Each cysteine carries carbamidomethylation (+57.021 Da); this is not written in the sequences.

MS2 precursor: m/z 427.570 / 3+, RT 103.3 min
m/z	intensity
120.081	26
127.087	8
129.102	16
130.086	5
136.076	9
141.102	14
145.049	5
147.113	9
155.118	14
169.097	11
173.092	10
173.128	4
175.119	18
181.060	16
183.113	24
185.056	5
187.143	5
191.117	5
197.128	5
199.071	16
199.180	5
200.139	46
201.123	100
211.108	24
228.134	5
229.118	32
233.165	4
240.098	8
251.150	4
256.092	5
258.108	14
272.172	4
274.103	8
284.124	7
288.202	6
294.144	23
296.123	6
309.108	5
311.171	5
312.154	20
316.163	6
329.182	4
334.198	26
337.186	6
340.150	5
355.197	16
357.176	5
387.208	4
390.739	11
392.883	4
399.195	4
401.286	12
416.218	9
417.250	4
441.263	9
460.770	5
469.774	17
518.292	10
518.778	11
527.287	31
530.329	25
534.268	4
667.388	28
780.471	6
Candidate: NLN(deam)GTLHELLR (confidence 98%)
Calculated mass: 1279.6884 Da
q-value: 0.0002
Precursor neutral mass: 1279.688 Da
Stretches of unproven order: N1-L2
Fragment matches: 175.12 y1 | 200.14 a2 | 211.11 b2-NH3 | 228.13 b2 | 256.09 int N(deam)GT-H2O | 274.10 int N(deam)GT | 288.20 y2 | 334.20 y5^2 | 390.74 y6^2 | 401.29 y3 | 441.26 y7^2 | 460.77 y8-H2O^2 | 469.77 y8^2 | 518.78 y9-NH3^2 | 527.29 y9^2 | 530.33 y4 | 667.39 y5 | 780.47 y6

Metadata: Sample origin: Homo sapiens. Recorded for this sample: strain: SUM159; material: cancer cells; resistance: MZ1-resistant; extract: total proteome. Digest: trypsin. The data were collected using HCD fragmentation.